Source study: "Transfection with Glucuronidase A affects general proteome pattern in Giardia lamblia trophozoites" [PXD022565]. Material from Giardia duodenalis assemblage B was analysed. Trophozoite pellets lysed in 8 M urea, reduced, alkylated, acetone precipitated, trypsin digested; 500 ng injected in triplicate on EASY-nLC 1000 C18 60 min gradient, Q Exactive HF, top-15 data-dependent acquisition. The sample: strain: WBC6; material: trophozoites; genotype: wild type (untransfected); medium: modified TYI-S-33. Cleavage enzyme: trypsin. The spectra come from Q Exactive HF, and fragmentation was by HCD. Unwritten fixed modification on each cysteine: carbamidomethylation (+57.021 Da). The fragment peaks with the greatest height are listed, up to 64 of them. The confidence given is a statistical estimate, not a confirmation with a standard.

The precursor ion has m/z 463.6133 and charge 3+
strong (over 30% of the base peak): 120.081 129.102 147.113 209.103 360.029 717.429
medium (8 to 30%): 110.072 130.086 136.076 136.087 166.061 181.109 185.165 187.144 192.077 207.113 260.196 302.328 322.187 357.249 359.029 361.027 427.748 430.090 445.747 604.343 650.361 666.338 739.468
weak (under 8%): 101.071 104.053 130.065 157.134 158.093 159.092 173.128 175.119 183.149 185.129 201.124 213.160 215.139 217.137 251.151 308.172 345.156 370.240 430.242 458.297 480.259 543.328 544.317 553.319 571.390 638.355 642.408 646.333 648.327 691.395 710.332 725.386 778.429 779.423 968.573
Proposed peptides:
1. IVAHTQPALTPLK (prob. 99%)
Modifications: none; Calculated monoisotopic mass: 1387.8187 Da; Error: -0.5 ppm; Intensity explained: 29%; Cleavages seen: 10 of 12; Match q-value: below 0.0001; Neutral mass: 1387.818 Da; Order taken from the database: I1-V2, T5-Q6
Matched peaks: y1 at 147.113 | y2 at 260.196 | y3 at 357.249 | y4 at 458.297 | y5 at 571.390 | y6 at 642.408 | y7 at 739.468 | y7++ at 370.240 | y9 at 968.573 | y10++ at 553.319 | b2 at 213.160 | b6 at 650.361 | y1-H2O at 129.102 | y1-NH3 at 130.086 | y10-H2O++ at 544.317 | a2 at 185.165 | internal VAH at 308.172 | Q immonium at 101.071 | H immonium at 110.072